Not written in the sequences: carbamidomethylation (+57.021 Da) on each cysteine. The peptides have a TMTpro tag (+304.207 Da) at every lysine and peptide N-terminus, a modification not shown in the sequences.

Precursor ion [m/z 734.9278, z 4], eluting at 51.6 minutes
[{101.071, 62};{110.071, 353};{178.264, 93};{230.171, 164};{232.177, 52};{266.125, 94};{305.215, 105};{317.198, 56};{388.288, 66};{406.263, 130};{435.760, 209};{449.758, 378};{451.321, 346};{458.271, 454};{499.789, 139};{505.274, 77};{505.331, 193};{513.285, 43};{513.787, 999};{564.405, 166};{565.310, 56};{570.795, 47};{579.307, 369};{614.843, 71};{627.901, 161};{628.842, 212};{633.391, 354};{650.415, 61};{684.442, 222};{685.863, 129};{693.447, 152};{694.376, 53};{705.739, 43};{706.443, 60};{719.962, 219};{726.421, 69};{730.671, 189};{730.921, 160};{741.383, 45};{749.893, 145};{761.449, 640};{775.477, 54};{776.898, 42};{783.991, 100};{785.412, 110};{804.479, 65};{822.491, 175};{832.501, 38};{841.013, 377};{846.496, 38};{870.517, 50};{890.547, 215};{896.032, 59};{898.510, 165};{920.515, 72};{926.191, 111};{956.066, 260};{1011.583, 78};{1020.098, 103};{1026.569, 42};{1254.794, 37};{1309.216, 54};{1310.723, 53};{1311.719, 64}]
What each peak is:
451.321,y1
564.405,y2
693.447,y3
822.491,y4
1254.794,y5
627.901,y5++
684.442,y6++
719.962,y7++
783.991,y8++
841.013,y9++
890.547,y10++
956.066,y11++
1020.098,y12++
406.263,b1
505.331,b2
633.391,b3
761.449,b4
898.510,b5
449.758,b5++
1026.569,b6
513.787,b6++
579.307,b7++
628.842,b8++
685.863,b9++
749.893,b10++
785.412,b11++
705.739,b13+++
804.479,y4-H2O
775.477,y8-NH3++
832.501,y9-NH3++
1011.583,y12-NH3++
505.274,b6-NH3++
570.795,b7-NH3++
741.383,b10-NH3++
776.898,b11-NH3++
870.517,a5
730.671,p-NH3++++
266.125,QH internal
101.071,immonium Q
110.071,immonium H
305.215,whole tag
730.921,p-NH3++++ iso1
Ranking:
1. TVQQHQMVNQALKEEIK - 99%
Chemical formula: C110[13C]21H221N29[15N]6O37S
Monoisotopic mass: 2935.6735 Da
Precursor error: +2.9 ppm
Intensity explained: 79%
Taxon: Mus musculus
Precursor neutral mass: 2935.682 Da
Order not shown by the fragments: none

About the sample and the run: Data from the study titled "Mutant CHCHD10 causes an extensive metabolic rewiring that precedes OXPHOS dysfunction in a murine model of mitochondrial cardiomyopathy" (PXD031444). Source organism: Mus musculus. Conditions of this sample: material: heart. Digested with trypsin. Acquisition: HCD on Orbitrap Fusion Lumos.